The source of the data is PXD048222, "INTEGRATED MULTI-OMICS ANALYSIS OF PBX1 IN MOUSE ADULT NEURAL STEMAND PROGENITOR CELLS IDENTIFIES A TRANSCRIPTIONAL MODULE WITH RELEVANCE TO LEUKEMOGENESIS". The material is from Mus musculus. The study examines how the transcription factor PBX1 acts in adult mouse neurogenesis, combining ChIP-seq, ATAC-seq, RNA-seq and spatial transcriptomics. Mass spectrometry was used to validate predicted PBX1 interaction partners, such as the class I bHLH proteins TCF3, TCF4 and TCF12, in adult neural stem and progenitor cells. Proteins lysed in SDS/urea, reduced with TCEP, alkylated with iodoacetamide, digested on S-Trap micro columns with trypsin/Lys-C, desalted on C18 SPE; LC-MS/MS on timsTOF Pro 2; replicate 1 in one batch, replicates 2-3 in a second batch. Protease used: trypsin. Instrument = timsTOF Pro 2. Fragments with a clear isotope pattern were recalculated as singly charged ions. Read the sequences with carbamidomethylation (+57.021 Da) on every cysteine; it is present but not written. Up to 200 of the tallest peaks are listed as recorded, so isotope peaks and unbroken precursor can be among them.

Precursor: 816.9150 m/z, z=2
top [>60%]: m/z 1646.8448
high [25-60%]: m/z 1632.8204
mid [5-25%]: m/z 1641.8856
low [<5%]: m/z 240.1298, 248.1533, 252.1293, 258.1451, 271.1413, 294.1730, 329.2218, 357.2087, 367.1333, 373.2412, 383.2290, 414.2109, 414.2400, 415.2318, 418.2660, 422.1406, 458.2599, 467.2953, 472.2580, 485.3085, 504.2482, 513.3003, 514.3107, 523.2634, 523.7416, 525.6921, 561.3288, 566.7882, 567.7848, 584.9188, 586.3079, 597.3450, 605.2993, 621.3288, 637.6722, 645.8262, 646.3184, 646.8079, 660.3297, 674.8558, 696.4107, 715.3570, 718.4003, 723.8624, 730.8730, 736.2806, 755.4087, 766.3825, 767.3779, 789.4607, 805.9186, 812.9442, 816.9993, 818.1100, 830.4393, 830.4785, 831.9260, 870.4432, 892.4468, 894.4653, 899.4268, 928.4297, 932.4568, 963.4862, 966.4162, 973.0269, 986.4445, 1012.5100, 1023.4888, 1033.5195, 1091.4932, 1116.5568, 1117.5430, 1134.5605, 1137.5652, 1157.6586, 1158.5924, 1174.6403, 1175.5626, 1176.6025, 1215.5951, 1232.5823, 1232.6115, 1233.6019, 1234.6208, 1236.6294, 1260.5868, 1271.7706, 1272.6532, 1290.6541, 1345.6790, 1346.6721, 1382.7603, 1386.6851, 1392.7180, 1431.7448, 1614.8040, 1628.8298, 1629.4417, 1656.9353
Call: VSTIGYLNDHDAVTK (confidence 90%)
Formula: C71H113N19O25 | Precursor error: -0.0 ppm | Share of listed intensity explained: 27% | Backbone bonds with an ion: 9 of 14 | Organism: Mus musculus | Measured neutral mass: 1631.815 Da | Order not fixed by the main ion series: N8-D9, H10-D11, A12-K15
Annotated peaks:
329.22	y(3)-18
383.23	b(4)-18
418.27	y(4)
458.26	b(5)
621.33	b(6)
715.36	y(13)-17^2+
723.86	y(13)^2+
767.38	y(14)^2+
830.44	b(8)-18
899.43	y(8)
963.49	b(9)
1012.51	y(9)
1175.56	y(10)
1232.58	y(11)
1345.68	y(12)
1346.67	y(12) isotope
1632.82	prec